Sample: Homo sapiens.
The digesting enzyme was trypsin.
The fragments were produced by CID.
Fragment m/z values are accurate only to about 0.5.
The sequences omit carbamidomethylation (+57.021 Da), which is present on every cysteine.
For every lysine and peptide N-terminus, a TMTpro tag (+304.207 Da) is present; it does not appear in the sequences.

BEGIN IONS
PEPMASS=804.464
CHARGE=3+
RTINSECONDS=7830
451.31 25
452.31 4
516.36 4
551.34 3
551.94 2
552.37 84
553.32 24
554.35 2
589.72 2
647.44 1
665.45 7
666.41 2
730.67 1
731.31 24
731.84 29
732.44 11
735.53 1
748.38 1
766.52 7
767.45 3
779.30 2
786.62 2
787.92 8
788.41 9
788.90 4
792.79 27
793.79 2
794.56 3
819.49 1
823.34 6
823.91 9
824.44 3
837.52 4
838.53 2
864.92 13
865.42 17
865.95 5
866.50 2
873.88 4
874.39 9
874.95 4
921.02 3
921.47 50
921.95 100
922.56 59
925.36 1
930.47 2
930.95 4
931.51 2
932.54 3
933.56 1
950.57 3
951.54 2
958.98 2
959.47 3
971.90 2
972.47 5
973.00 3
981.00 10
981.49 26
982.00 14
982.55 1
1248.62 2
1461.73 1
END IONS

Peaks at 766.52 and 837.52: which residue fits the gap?
That is a gap of 71.00, so it matches alanine (A) (residue mass 71.04).

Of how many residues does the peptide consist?
18 amino acid residues.

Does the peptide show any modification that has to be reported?
No modifications to list.

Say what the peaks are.
y1 +K 451.31, y2 +T 552.37, y3 +I 665.45, y4 +T 766.52, y5 +A 837.52, b10 1248.62, b12 +NV 1461.73, b12++ 731.84, b13++ +L 788.41, b14++ +A 823.91, b15++ +T 874.39, b16++ +I 930.47, b17++ +T 981.49, y6-H2O 932.54, b15-H2O++ 864.92, b16-H2O++ 921.95, y1 isotope 452.31, y2 isotope 553.32, y3 isotope 666.41, y4 isotope 767.45, y5 isotope 838.53, y6-H2O isotope 933.56

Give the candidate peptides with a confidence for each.
ISVMGGEQAANVLATITK [confident, 99%]

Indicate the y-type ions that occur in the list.
y1, y2, y3, y4 and y5.